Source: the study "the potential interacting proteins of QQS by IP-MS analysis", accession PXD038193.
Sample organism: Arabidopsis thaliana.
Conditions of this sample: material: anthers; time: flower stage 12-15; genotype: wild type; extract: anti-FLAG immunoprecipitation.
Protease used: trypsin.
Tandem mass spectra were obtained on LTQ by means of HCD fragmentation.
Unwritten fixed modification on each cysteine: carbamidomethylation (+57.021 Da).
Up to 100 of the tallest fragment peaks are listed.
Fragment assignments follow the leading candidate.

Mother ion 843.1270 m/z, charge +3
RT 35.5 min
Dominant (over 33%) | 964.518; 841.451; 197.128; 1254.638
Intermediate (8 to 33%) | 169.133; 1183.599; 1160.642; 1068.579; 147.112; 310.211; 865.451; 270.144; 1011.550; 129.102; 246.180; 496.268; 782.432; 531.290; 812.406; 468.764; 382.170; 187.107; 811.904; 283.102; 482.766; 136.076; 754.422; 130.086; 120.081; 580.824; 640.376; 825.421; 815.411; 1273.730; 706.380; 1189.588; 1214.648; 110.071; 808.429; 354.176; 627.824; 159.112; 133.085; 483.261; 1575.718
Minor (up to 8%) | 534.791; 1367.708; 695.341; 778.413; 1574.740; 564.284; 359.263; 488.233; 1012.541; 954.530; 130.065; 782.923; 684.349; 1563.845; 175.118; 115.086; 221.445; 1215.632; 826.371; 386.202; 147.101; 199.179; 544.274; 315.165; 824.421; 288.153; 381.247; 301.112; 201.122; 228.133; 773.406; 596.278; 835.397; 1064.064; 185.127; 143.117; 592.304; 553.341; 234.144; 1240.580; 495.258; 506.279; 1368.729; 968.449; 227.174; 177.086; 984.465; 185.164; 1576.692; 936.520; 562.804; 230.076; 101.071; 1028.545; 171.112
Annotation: immonium Q (101.071), immonium H (110.071), y1-H2O (129.102), y1-NH3 (130.086), int(GI-CO) (143.117), y1 (147.112), a2 (159.112), int(VP-CO) (169.133), int(GI) (171.112), int(LA) (185.127), b2 (187.107), int(VP) (197.128), int(IS) (201.122), int(GGI) (228.133), int(DGG) (230.076), y2 (246.180), b3-H2O (270.144), b3 (288.153), int(ADGG) (301.112), int(PVI) (310.211), int(ISN) (315.165), y3 (359.263), int(PVIA) (381.247), y9-H2O^2+ (468.764), b10^2+ (482.766), y10^2+ (506.279), b11^2+ (531.290), y11^2+ (534.791), y5 (553.341), b12^2+ (580.824), y12^2+ (592.304), y13^2+ (627.824), y6 (640.376), y7 (754.422), b17-H2O^2+ (778.413), y16^2+ (782.432), b8 (808.429), y8-NH3 (824.421), y8 (841.451), b9 (865.451), y9-H2O (936.520), y9 (954.530), b10 (964.518), y10 (1011.550), y21^2+ (1028.545), y22^2+ (1064.064), y11 (1068.579), b12 (1160.642), y12 (1183.599), y25^2+ (1214.648), y13 (1254.638), b13 (1273.730), y14 (1367.708), y16 (1563.845)
Candidate sequences:
1. VSTLAAQHGVPVIADGGISNSGHIVK - confident, 99%
Chemical formula: C110H183N33O35
Measured neutral mass: 2526.359 Da
Order taken from the database: A6-H8, G22-H23